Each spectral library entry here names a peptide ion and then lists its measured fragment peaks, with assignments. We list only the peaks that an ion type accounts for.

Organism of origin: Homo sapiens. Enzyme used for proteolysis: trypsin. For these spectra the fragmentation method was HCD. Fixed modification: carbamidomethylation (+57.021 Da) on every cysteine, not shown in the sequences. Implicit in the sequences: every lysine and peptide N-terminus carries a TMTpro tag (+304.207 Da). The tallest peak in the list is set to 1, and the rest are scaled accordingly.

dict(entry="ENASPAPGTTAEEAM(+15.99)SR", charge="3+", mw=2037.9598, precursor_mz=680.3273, mass_to_charge=[141.102,155.081,158.092,169.097,173.092,175.119,185.092,201.087,238.118,256.129,262.151,305.213,416.224,434.256,480.222,545.266,548.299,551.260,574.254,583.260,591.341,609.265,619.336,674.308,678.373,688.357,706.367,738.306,745.345,809.343,846.393,846.462,874.457,910.390,947.441,1004.461,1011.439,1068.458,1101.514,1165.513,1172.551,1269.607], height=[0.160,0.284,0.080,0.116,0.085,0.252,0.108,0.074,0.122,0.194,0.089,0.133,0.131,0.266,0.075,0.158,0.541,0.063,0.209,0.307,0.199,0.158,0.594,0.203,0.148,0.563,1.000,0.238,0.284,0.264,0.230,0.170,0.636,0.181,0.105,0.253,0.071,0.185,0.567,0.297,0.063,0.059], assignment=["PA-CO internal","PG internal","y1-NH3","PA internal","TA internal","y1","SP internal","AE internal","ASP-H2O internal","ASP internal","y2","tag ion","y4-CH4SO","b1","y4","y5-CH4SO","b2","y11-CH4SO^2","y11-H2O^2","y11^2","a3","y5","b3","y6-CH4SO","a4","b4-H2O","b4","y6","y7-CH4SO","y7","y8-CH4SO","a6","b6","y8","y9-CH4SO","y10-CH4SO","y9","y10","y11-CH4SO","y11","y12-CH4SO","y13-CH4SO"])
Confidence in the match: 0.99